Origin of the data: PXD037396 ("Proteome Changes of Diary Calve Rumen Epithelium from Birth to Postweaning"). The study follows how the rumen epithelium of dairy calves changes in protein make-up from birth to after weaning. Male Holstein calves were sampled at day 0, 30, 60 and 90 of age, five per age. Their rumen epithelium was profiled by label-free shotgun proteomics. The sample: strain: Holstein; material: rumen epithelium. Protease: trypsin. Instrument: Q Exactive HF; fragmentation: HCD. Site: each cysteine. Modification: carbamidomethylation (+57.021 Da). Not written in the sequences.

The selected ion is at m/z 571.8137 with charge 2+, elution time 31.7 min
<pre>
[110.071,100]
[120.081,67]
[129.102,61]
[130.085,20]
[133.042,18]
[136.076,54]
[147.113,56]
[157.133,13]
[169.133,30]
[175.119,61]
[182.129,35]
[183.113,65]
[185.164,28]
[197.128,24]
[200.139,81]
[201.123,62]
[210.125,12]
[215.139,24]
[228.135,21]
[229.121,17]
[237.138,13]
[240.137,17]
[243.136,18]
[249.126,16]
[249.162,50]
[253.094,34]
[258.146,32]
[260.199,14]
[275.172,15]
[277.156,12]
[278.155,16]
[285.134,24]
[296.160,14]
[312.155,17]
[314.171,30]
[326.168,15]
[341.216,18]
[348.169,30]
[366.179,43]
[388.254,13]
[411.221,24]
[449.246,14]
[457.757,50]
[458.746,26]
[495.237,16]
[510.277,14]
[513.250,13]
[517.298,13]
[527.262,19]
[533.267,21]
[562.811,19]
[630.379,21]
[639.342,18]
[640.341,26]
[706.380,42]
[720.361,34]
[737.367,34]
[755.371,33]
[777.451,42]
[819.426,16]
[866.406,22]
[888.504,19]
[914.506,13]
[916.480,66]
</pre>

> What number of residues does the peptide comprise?
Number of residues: 9.

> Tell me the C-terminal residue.
Lysine (K)

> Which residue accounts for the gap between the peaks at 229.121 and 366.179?
Between the peaks lies a gap of 137.058, matching histidine (H), for which the residue mass is 137.059.

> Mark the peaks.
147.113	y1 +K
275.172	y2 +Q
388.254	y3 +L
517.298	y4 +E
630.379	y5 +L
777.451	y6 +F
914.506	y7 +H
457.757	y7++
229.121	b2 +EV
366.179	b3 +H
513.250	b4 +F
755.371	b6 +LE
129.102	y1-H2O
130.085	y1-NH3
258.146	y2-NH3
449.246	y7-NH3++
348.169	b3-H2O
495.237	b4-H2O
737.367	b6-H2O
201.123	a2
562.811	precursor-H2O++
527.262	internal-HFLE
110.071	imm H
120.081	imm F

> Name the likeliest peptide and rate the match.
EVHFLELQK
ID confidence: almost certain, 99%
Other possibilities: none in contention

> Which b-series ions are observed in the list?
b2, b3, b4 and b6.

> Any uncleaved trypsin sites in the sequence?
No site was missed.